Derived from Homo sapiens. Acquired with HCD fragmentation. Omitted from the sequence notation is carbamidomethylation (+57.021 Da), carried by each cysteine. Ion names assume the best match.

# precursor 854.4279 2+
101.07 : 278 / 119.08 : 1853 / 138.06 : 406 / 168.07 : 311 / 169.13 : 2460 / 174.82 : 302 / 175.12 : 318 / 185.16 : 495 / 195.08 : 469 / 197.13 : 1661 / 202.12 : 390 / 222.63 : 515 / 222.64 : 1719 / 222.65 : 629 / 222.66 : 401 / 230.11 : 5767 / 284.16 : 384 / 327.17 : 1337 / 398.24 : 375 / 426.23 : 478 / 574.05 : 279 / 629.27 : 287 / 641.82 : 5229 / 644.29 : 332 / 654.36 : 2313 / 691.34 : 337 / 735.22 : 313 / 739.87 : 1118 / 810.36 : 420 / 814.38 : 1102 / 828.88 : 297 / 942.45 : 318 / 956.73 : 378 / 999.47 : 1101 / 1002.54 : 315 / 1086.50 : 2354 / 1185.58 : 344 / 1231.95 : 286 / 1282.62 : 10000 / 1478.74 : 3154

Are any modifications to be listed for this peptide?
Nope.

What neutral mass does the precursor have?
1706.841 Da, i.e. (m/z − 1.00728) × 2.

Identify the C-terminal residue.
Arginine, R.

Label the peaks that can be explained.
y1 = 175.12, y6 = 654.36, y7 = 814.38, y8 = 942.45, y9 = 999.47, y10 = 1086.50, y11 = 1185.58, y12 = 1282.62, y12^2 = 641.82, y13^2 = 691.34, y14 = 1478.74, y14^2 = 739.87, b2 = 230.11, b3 = 327.17, b4 = 426.23, a2 = 202.12, a4 = 398.24, internal PV-CO = 169.13, internal PV = 197.13, internal PVS = 284.16, internal PVSGQC = 629.27, imm. Q = 101.07

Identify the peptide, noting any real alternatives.
TQPVPVSGQCPPPSTR
Conf.: 99%

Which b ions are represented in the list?
b2, b3 and b4.